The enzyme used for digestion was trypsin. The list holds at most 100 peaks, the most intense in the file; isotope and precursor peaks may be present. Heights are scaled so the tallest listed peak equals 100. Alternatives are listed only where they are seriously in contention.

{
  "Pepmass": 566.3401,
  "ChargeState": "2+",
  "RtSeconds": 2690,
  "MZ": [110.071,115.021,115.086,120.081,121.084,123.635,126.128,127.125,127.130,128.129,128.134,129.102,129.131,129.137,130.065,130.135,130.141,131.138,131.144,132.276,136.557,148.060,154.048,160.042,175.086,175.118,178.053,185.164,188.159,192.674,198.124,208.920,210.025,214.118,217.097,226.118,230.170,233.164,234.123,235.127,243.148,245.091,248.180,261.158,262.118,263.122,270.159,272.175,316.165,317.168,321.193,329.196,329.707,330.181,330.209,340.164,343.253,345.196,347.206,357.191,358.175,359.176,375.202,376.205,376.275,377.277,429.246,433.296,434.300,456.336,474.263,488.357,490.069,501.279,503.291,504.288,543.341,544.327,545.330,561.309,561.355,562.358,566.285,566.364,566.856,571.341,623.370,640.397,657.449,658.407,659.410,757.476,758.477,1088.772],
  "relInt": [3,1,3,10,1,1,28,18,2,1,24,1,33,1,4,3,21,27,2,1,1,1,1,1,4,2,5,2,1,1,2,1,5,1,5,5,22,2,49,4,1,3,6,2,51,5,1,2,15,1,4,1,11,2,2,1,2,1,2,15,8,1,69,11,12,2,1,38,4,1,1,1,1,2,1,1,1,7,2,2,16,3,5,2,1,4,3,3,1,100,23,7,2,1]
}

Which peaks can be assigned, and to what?
376.275 y1 +K[+229.1629] | 433.296 y2 +G | 561.355 y3 +Q | 658.407 y4 +P | 329.707 y4(2+) | 757.476 y5 +V | 262.118 b2 +NF | 375.202 b3 +L | 543.341 y3-18 | 544.327 y3-17 | 640.397 y4-18 | 321.193 y4-17(2+) | 245.091 b2-17 | 357.191 b3-18 | 358.175 b3-17 | 234.123 a2 | 347.206 a3 | 198.124 internal PQ-28 | 226.118 internal PQ | 233.164 internal FL-28 | 261.158 internal FL | 120.081 imm(F) | 230.170 whole tag | 126.128 reporter | 127.125 reporter | 127.130 reporter | 128.129 reporter | 128.134 reporter | 129.131 reporter | 129.137 reporter | 130.135 reporter | 130.141 reporter | 131.138 reporter | 131.144 reporter | 121.084 imm(F)+i | 235.127 a2+i | 263.122 b2+i | 330.209 y4(2+)+i | 359.176 b3-17+i | 376.205 b3+i | 377.277 y1+i | 434.300 y2+i | 545.330 y3-17+i | 562.358 y3+i | 659.410 y4+i | 758.477 y5+i

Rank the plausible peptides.
NFLVPQGK[+229.1629] [almost certain]

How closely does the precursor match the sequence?
Computed m/z 566.3398, giving +0.5 ppm error.

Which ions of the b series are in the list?
b2 and b3.